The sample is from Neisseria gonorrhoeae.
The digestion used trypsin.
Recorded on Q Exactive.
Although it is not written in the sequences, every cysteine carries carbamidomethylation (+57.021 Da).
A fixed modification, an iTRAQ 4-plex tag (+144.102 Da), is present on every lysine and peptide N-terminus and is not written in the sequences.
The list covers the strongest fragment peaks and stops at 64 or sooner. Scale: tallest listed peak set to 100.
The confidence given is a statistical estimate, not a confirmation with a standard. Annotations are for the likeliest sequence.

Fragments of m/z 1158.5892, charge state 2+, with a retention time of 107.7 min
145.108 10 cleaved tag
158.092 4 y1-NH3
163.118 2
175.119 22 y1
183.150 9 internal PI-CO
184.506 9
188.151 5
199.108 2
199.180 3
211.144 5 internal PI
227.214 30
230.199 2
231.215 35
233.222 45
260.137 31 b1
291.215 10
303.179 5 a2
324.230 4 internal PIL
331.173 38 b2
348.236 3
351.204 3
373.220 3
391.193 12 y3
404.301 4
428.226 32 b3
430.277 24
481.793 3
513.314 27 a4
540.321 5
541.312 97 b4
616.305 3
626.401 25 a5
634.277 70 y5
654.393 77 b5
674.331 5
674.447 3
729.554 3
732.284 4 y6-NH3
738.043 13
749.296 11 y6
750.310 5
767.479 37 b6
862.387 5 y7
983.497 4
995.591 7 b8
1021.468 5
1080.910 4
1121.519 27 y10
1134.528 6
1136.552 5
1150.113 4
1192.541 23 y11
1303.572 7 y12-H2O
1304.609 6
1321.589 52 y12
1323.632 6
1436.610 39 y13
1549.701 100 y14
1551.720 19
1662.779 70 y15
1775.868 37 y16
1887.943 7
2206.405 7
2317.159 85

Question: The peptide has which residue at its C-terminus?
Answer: R (arginine).

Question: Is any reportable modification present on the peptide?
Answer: Negative.

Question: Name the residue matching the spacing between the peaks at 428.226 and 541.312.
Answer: A gap of 113.086 fits leucine or isoleucine (L/I), residue mass 113.084.

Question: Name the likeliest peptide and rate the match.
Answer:
1) DAPILLLDEATSALDNESER 0.99

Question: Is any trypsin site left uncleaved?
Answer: None present.

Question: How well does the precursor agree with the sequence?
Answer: The error is +1.0 ppm relative to the theoretical m/z of 1158.5880.